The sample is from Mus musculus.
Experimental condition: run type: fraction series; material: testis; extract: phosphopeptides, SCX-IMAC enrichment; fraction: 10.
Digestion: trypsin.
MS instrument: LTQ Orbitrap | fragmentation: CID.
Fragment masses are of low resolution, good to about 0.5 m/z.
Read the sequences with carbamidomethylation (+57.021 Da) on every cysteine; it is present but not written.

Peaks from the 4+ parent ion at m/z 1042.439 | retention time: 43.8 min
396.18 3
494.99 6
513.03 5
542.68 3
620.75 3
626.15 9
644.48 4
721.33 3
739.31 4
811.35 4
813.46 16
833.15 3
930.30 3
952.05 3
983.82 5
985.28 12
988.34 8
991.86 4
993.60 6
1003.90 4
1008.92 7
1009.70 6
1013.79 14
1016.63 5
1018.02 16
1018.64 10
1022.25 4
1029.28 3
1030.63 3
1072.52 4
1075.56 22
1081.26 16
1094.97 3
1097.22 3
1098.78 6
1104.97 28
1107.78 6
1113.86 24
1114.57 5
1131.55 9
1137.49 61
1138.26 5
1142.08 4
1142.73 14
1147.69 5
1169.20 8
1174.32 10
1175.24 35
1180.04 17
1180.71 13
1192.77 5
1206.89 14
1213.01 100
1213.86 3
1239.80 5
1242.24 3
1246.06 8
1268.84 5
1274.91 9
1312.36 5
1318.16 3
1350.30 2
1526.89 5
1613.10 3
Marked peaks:
y13(2+): 721.33
y15(2+) +PS: 813.46
y19(2+): 1030.63
y20(2+) +E: 1094.97
y24(2+): 1350.30
y27(2+) +GS[+79.9663]E: 1526.89
y29(3+) +GD: 1075.56
y30(3+) +D: 1113.86
y31(3+) +A: 1137.49
y32(3+) +I: 1175.24
y33(3+) +L: 1213.01
y34(3+) +V: 1246.06
y35(3+) +S: 1274.91
b6: 644.48
y30-H3PO4(3+): 1081.26
y31-H2O(3+): 1131.55
y32-H3PO4(3+): 1142.73
b7-H2O: 739.31
b8-NH3: 811.35
precursor-H3PO4(4+): 1018.02
Proposed peptide: ESQSVLIADGDGS[+79.9663]EVS[+79.9663]DEEEASFPSEERKPGAGEDTPR
Estimated confidence: 0.50
Alternatives: ES[+79.9663]QSVLIADGDGSEVS[+79.9663]DEEEASFPSEERKPGAGEDTPR (0.10); ESQS[+79.9663]VLIADGDGSEVS[+79.9663]DEEEASFPSEERKPGAGEDTPR (0.05); ESQSVLIADGDGS[+79.9663]EVSDEEEAS[+79.9663]FPSEERKPGAGEDTPR (0.05); another sequence or form (0.30)
Localization is not certain.